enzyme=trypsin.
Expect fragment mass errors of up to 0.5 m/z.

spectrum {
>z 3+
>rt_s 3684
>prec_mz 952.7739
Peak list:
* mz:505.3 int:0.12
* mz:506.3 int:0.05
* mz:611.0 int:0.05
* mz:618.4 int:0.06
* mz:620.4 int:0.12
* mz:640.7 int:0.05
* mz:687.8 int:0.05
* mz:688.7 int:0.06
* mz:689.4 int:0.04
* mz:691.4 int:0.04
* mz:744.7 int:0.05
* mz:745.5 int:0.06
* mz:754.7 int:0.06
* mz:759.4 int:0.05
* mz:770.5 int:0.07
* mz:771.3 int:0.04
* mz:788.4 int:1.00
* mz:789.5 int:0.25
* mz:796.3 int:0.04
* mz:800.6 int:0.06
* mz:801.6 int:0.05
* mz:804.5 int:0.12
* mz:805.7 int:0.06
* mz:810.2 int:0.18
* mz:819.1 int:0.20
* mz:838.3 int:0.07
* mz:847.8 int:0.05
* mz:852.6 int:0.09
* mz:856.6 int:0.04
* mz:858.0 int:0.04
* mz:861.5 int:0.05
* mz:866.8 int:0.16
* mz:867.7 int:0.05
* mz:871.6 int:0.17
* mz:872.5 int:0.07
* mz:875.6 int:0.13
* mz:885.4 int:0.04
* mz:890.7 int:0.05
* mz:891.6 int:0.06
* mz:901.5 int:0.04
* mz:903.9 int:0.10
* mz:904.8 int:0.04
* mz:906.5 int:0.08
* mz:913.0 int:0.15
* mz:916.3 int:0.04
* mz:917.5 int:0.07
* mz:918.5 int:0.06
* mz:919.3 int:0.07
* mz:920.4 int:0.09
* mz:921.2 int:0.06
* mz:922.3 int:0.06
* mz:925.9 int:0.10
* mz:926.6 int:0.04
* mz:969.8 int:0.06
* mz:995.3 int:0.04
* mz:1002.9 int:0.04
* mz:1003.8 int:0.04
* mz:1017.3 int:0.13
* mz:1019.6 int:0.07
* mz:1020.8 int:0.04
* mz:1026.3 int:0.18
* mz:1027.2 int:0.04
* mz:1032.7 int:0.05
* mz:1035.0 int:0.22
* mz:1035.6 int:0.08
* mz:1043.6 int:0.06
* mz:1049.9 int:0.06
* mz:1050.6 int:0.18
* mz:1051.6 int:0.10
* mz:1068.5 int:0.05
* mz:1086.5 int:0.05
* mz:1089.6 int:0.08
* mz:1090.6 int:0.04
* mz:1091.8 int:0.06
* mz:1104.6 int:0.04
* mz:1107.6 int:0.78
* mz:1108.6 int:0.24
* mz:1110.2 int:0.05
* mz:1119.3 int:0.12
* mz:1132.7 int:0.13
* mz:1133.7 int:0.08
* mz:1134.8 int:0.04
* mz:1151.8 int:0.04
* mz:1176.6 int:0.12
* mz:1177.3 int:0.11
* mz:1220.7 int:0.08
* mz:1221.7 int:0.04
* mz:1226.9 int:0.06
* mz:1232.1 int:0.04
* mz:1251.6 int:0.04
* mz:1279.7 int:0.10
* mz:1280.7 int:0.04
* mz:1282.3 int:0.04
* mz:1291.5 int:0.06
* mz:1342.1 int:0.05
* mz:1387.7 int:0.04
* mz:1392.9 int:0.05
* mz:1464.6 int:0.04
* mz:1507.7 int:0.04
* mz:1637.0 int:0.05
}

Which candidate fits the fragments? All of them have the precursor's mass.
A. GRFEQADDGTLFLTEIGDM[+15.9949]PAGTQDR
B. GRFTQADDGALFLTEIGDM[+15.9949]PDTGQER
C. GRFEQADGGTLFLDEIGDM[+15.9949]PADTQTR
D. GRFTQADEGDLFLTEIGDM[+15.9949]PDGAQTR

Candidate C.

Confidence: secure
Matched peaks: y4 (505.3), y4 13C (506.3), b5 (618.4), y5 (620.4), b6 (689.4), y6 (691.4), y7-H2O (770.5), y7-H2O 13C (771.3), y7 (788.4), b7 (804.5), b15-H2O²⁺ (810.2), b15²⁺ (819.1), b8 (861.5), b16-H2O²⁺ (866.8), b16²⁺ (875.6), b9-NH3 (901.5), b17²⁺ (903.9), y8-H2O (917.5), b10 (1019.6), b10 13C (1020.8), b19-H2O²⁺ (1026.3), b19²⁺ (1035.0), y9 (1050.6), y9 13C (1051.6), y10-H2O (1089.6), y10 (1107.6), y10 13C (1108.6), b21²⁺ (1119.3), b11 (1132.7), b11 13C (1133.7), b22²⁺ (1176.6), y11 (1220.7), y11 13C (1221.7), b12 (1279.7), b12 13C (1280.7), y13 (1464.6), b14 (1507.7), b15 (1637.0)